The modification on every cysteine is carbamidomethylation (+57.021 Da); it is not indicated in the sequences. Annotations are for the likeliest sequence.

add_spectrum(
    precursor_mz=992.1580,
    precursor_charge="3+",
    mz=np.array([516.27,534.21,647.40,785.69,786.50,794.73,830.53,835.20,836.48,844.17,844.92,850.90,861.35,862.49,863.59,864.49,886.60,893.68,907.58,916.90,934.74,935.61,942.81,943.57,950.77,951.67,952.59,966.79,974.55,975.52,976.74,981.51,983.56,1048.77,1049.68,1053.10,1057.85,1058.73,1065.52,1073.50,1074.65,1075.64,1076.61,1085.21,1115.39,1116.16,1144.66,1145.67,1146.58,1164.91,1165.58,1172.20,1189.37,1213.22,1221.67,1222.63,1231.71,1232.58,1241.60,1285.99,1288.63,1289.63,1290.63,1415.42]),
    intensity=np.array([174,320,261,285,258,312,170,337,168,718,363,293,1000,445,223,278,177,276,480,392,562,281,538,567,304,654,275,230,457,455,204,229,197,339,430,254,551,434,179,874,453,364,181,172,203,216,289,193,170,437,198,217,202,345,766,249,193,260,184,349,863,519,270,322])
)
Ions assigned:
y4	534.21
y5	647.40
y7	861.35
y8	974.55
y9	1073.50
y10	1144.66
y11	1231.71
y12	1288.63
y18(2+)	950.77
b15(2+)	794.73
b16(2+)	844.17
b19(2+)	951.67
b21(2+)	1057.85
b22(2+)	1115.39
b23(2+)	1164.91
b25(2+)	1285.99
y4-18	516.27
y7 iso1	862.49
y9 iso1	1074.65
y10 iso1	1145.67
y12 iso1	1289.63
Rank 1: ALHFNTYGGNPLACAVGSAVLDVIEEEK
Estimated probability: 99%
Modifications: only the fixed ones
Molecular formula: C131H204N34O43S
Calculated monoisotopic mass: 2973.4542 Da
Precursor error: -0.7 ppm
Bonds covered: 12 of 27
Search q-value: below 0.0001
Neutral mass: 2973.452 Da
Order taken from the database: A1-N10, P11-A15, E26-K28

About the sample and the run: Species sampled: Magallana gigas. Conditions of this sample: material: gill mitochondria; extract: phosphoprotein-enriched mitochondrial proteins. The peptides result from digestion with trypsin. Fragment tolerance: 0.5 m/z.